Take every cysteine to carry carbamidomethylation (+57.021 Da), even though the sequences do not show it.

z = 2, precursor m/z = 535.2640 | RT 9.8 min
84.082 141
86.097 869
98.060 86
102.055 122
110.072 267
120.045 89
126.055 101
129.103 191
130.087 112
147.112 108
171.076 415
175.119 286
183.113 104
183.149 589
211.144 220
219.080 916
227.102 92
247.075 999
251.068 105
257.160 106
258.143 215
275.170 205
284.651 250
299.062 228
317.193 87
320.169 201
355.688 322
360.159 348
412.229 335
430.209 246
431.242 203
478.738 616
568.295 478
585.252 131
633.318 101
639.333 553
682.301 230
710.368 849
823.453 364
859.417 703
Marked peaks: 175.119 y1; 317.193 y3; 568.295 y5; 284.651 y5++; 639.333 y6; 320.169 y6++; 710.368 y7; 355.688 y7++; 823.453 y8; 412.229 y8++; 247.075 b2; 360.159 b3; 219.080 a2; 86.097 imm. L/I; 110.072 imm. H
Putative peptide: DMLAAHNAAR (secure)
Mods: none; Molecular formula: C43H72N16O14S; Share of listed intensity explained: 57%; Cleavages seen: 6 of 9; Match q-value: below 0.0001; Source protein: Lipoprotein (MXAN_7108, Q1CWK2); Position in protein: 46-55

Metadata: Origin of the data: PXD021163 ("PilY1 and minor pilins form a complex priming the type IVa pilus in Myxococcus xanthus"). organism=Myxococcus xanthus DK 1622. Digestion of the proteins employed trypsin. Mass spectrometer: Q Exactive.